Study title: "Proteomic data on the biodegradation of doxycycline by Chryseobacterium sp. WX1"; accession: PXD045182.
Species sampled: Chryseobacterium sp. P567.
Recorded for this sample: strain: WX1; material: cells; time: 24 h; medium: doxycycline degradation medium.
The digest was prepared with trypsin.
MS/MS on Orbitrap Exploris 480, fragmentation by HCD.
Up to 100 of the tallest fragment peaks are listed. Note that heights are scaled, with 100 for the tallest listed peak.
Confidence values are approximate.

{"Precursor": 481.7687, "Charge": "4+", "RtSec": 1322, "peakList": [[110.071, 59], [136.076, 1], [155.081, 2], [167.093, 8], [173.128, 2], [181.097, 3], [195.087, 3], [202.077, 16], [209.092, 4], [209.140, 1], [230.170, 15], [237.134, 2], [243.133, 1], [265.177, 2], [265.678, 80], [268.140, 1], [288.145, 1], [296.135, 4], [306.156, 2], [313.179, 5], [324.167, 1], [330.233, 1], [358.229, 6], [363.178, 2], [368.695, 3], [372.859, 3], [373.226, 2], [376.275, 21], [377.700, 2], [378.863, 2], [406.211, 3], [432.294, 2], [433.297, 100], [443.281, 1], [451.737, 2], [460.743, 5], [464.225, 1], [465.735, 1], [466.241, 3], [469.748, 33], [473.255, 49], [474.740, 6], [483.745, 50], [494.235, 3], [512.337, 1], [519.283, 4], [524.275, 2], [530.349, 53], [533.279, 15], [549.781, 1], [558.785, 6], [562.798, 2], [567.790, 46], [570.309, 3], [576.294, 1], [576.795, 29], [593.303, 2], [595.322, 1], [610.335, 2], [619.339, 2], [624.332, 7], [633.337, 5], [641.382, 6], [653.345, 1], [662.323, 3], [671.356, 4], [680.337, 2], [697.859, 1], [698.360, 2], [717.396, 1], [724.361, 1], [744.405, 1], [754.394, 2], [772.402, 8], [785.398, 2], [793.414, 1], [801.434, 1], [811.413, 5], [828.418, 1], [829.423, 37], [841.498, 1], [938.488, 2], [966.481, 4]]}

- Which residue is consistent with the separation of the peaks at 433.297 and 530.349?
  Delta = 97.052; match: proline (P) (residue mass 97.053).

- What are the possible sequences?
  (+229.16)-QDPTTGHVSLEPGK(+229.16)
Match probability: 99%

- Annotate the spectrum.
  110.071 is imm(H), 155.081 is int. PG, 167.093 is int. GH-28, 195.087 is int. GH, 209.140 is int. HV-28, 230.170 is intact tag, 237.134 is int. HV, 243.133 is int. LE, 265.678 is y3^2, 296.135 is int. TGH, 306.156 is int. HVS-18, 324.167 is int. HVS, 330.233 is a1, 358.229 is b1, 376.275 is y1, 433.297 is y2, 473.255 is b2, 474.740 is b7-18^2, 483.745 is b7^2, 494.235 is int. PTTGH, 512.337 is y3-18, 524.275 is b8-18^2, 530.349 is y3, 533.279 is b8^2, 567.790 is b9-18^2, 570.309 is b3, 576.795 is b9^2, 593.303 is int. PTTGHV, 624.332 is b10-18^2, 633.337 is b10^2, 641.382 is y4-18, 653.345 is b4-18, 671.356 is b4, 697.859 is b11^2, 698.360 is b11^2 iso1, 717.396 is y12-18^2, 744.405 is a5, 754.394 is b5-18, 772.402 is b5, 801.434 is a6, 811.413 is b6-18, 829.423 is b6, 841.498 is y6-18, 938.488 is a7, 966.481 is b7

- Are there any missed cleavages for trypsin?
  No.

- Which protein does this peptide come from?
  Probable ATP-binding protein YbiT (EG352_17465, A0AAD1DX06, Chryseobacterium indologenes), residues 51 to 64 (shared; other genes: 4).

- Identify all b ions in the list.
  b1, b2, b3, b4, b5, b6, b7, b8, b9, b10 and b11.